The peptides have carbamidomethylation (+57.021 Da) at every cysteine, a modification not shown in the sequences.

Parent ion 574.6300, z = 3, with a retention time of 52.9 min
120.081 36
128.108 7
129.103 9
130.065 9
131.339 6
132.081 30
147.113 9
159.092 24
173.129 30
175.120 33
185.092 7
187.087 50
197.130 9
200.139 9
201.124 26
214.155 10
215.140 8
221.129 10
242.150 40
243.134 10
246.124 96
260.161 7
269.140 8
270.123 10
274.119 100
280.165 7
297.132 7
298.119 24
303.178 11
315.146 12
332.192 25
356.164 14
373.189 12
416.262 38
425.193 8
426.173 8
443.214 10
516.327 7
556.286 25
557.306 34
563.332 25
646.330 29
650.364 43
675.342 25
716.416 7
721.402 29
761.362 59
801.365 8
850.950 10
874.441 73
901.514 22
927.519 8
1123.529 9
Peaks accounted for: 175.120: y1 +R, 303.178: y2 +Q, 416.262: y3 +L, 563.332: y4 +F, 650.364: y5 +S, 721.402: y6 +A, 201.124: b2 +VT, 280.165: b3-18, 173.129: a2, 120.081: imm. F
Peptide candidates:
  VTPSLTTGDEASFLQR (prob. 99%)
Modified residues: none; Calculated monoisotopic mass: 1720.8632 Da; Bond coverage: 7 of 15; Source protein: Cyclic beta 1-2 glucan synthetase (BruAb1_0108, Q57FR0); Location: 679-694; Neutral mass: 1720.868 Da

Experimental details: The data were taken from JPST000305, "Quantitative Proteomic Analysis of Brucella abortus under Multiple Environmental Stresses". The sample was prepared from Brucella abortus. Experimental condition: strain: 104-M; material: cells. Proteolysis was carried out with trypsin. Instrument for these spectra: Q Exactive.